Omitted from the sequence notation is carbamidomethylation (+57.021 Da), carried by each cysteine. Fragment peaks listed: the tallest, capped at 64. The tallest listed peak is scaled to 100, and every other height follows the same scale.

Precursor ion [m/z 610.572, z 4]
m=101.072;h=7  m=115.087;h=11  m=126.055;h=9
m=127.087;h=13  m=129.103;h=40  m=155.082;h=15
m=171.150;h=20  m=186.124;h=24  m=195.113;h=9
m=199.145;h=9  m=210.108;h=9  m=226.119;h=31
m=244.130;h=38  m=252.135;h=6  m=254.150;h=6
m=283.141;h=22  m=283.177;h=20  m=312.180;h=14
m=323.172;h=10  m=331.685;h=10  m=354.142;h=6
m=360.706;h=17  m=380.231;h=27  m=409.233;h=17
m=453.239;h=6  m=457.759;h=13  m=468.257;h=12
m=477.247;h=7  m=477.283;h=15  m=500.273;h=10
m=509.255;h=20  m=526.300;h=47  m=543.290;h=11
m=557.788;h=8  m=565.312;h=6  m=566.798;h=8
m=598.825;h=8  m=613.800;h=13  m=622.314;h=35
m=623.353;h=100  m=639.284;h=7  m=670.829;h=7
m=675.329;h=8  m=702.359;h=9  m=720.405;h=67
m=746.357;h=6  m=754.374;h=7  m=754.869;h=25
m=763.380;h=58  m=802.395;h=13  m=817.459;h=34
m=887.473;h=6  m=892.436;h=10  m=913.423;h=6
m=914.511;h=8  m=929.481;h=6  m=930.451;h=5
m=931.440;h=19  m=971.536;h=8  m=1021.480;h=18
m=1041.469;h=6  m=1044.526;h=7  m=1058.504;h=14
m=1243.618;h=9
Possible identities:
- GQPKNGGQPPPGQPKGPPPPPGQPK 90%
Modified residues: none
Calculated mass: 2438.2819 Da
Intensity explained: 53%
Bond coverage: 8 of 24
Measured neutral mass: 2438.259 Da
Marked peaks:
526.300 y5
623.353 y6
312.180 y6++
720.405 y7
360.706 y7++
817.459 y8
409.233 y8++
914.511 y9
457.759 y9++
971.536 y10
283.141 b3
1243.618 b13
622.314 b13++
129.103 y1-H2O
613.800 b13-NH3++
252.135 PPG internal
283.177 PKG internal
323.172 QPP internal
380.231 PKGP internal
468.257 QPKN internal
477.247 PPPGQ internal
477.283 PKGPP internal
543.290 PPPPPG internal
565.312 PGQPKG internal
101.072 imm(Q)

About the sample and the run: The origin of the sample is Homo sapiens. Conditions of this sample: material: stimulated saliva; extract: LysC and trypsin digest; method: nano-LC C18 reversed phase, Q Exactive HF, top12 DDA HCD. The experiment used HCD for fragmentation.